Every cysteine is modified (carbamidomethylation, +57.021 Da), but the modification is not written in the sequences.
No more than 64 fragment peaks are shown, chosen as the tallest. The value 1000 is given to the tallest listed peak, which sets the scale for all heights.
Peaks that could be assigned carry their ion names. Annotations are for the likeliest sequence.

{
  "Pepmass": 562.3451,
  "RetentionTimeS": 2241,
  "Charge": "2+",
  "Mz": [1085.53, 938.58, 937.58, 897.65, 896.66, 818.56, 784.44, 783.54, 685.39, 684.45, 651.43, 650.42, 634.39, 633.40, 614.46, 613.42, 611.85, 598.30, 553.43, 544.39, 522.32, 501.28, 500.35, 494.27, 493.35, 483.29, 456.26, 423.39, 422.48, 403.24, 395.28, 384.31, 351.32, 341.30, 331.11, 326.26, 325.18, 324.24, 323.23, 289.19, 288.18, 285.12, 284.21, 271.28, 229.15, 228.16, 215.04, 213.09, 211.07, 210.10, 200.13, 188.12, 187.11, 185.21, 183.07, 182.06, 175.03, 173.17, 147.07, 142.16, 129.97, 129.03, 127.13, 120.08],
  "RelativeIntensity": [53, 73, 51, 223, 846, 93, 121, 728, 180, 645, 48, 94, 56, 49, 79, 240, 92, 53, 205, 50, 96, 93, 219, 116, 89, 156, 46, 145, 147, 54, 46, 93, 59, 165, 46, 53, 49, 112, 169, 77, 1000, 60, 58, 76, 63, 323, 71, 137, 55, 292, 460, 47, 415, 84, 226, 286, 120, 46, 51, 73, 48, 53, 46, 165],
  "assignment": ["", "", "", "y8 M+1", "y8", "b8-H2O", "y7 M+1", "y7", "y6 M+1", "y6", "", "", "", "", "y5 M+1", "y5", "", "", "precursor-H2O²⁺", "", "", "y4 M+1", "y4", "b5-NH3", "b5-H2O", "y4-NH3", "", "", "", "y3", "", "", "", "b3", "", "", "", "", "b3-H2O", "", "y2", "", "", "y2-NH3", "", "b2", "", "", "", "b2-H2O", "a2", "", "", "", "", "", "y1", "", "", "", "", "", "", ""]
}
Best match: QVIVALPDIR
Certainty: 0.99
Elemental formula: C51H90N14O14
Calculated monoisotopic mass: 1122.6761 Da
Mass error: -0.4 ppm
Matched intensity: 65%
Bond coverage: 8 of 9
Order taken from the database: Q1-V2

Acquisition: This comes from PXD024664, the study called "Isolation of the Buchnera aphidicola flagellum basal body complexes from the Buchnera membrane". Sample organism: Buchnera aphidicola str. APS (Acyrthosiphon pisum). Buchnera cells isolated from pea aphids, lysed (lysozyme, EDTA, Triton, DNase), pH 10, 5000g spins, 30,000g pellet in TET buffer; SDS-PAGE bands excised; C18 nanoLC-MS/MS on Orbitrap Fusion, HCD; SEQUEST/Proteome Discoverer. Experimental condition: strain: APS (symbiont of Acyrthosiphon pisum); material: Buchnera cells isolated from pea aphids; host: Acyrthosiphon pisum line LSR1, 4th instar. Protease for the digest: trypsin. The data come from Orbitrap Fusion. Fragment masses are of low resolution, good to about 0.5 m/z.